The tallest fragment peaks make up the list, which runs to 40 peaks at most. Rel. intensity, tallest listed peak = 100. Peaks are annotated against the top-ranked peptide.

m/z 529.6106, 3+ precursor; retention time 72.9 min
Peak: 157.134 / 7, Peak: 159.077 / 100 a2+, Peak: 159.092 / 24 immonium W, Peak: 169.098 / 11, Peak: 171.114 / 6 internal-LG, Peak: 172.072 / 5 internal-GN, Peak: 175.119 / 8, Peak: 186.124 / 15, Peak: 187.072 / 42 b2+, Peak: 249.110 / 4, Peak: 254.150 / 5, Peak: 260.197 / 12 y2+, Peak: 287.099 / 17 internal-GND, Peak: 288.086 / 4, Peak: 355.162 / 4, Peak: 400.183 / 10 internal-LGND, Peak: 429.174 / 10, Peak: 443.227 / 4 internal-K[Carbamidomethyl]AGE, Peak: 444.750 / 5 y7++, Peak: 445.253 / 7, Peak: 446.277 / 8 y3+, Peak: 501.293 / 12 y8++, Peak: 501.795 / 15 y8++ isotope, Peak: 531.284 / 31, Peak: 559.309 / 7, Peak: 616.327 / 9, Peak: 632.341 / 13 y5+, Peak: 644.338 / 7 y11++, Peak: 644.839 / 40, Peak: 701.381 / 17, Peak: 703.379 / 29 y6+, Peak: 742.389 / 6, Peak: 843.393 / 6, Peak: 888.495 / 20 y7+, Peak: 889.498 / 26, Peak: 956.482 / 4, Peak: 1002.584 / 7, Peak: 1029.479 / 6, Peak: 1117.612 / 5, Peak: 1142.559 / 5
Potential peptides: {"DALGNDIK[Carbamidomethyl]AGEWLK": "good"}
Formula: C70H111N19O23
Share of listed intensity explained: 57%
Bond coverage: 8 of 13
Taxon: Chlamydomonas reinhardtii
Observed mass: 1585.810 Da
Stretches of unproven order: D1-A2, G4-D6, G10-E11, L13-K14

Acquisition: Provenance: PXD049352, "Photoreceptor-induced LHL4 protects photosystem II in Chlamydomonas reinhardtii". Taxonomy: Chlamydomonas reinhardtii. Mildly lysed cells crosslinked with DMTMM, thylakoids purified and separated by BN-PAGE; LHL4 bands excised, re-crosslinked, in-gel digested; 180 min LC gradient, Orbitrap Exploris 480, stepped HCD, charge 3-8. Digestion of the proteins employed trypsin. The experiment used Orbitrap Exploris 480 as its mass spectrometer.